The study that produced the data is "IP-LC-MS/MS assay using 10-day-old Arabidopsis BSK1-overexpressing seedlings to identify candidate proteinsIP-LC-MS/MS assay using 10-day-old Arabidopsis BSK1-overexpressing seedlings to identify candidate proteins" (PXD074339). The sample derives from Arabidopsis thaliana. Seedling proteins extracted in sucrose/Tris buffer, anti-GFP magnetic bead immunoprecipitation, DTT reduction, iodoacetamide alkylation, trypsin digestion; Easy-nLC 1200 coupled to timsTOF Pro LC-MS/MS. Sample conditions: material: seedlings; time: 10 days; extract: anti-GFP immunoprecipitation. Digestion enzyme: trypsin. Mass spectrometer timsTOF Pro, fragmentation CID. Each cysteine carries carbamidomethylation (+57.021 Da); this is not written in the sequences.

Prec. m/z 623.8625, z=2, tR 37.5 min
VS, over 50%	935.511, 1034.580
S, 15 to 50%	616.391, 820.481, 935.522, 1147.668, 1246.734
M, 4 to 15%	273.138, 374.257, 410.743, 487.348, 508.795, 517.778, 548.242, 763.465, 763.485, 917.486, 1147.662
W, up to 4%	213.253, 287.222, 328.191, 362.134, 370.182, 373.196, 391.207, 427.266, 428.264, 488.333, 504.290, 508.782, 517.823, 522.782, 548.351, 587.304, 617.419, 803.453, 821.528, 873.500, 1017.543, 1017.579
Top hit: VLVDGFEIAKR
ID confidence: near certain, 99%
Formula: C57H95N15O16 | Error: +1.9 ppm | Backbone bonds with an ion: 8 of 10
Matched peaks: internal LVD 328.191 | y3 374.257 | y7²⁺ 410.743 | b4 427.266 | y4 487.348 | y9-H2O²⁺ 508.782 | y5 616.391 | y6 763.465 | y7-NH3 803.453 | y7 820.481 | y8 935.511 | y9-NH3 1017.543 | y9 1034.580 | y10 1147.662 | p 1246.734